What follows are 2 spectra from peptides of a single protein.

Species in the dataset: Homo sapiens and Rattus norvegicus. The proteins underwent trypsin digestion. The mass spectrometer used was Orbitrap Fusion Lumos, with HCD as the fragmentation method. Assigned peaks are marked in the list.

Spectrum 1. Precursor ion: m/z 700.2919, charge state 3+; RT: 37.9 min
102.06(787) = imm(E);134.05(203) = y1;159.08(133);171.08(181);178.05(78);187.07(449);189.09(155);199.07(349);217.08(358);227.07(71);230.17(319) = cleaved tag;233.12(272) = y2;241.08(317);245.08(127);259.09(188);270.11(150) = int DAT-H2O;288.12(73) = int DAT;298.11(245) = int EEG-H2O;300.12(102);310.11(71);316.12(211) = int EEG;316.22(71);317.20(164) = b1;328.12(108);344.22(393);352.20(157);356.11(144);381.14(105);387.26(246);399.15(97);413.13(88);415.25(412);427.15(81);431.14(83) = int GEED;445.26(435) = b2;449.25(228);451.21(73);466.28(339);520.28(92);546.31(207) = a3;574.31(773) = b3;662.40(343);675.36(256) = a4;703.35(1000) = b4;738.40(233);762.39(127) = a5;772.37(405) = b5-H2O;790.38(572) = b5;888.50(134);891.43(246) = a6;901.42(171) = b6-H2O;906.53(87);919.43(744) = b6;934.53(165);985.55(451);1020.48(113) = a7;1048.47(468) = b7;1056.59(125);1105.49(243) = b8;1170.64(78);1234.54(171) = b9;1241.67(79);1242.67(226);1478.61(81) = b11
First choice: [TMT6plex]-SQEESEEGEEDATSEVD - secure, 99%

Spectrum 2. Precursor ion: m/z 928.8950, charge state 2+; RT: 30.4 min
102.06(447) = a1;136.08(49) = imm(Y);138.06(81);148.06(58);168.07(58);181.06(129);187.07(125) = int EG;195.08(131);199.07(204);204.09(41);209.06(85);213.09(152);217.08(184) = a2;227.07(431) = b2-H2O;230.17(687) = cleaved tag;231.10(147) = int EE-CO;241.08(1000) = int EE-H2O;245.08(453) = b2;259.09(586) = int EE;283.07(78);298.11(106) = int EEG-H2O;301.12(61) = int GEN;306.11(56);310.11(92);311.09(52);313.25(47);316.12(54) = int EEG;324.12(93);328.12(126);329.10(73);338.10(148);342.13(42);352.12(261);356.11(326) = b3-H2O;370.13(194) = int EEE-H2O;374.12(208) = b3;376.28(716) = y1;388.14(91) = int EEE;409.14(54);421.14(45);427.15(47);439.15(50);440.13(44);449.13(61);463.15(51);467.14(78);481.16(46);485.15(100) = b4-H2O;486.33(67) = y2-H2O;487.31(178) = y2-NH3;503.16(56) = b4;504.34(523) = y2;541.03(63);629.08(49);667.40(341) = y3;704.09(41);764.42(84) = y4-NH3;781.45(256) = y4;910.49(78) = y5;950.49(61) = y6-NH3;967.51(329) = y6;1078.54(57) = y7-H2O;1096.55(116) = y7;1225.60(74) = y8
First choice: EDEEEEEGENYQK[TMT6plex] - secure, 99%

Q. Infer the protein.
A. Secretogranin-1 (CHGB, P05060, Homo sapiens).

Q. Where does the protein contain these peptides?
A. EDEEEEEGENYQK (163-175), SQEESEEGEEDATSEVD (259-275).

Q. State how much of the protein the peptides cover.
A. Out of 677 residues, 30; that is 4%.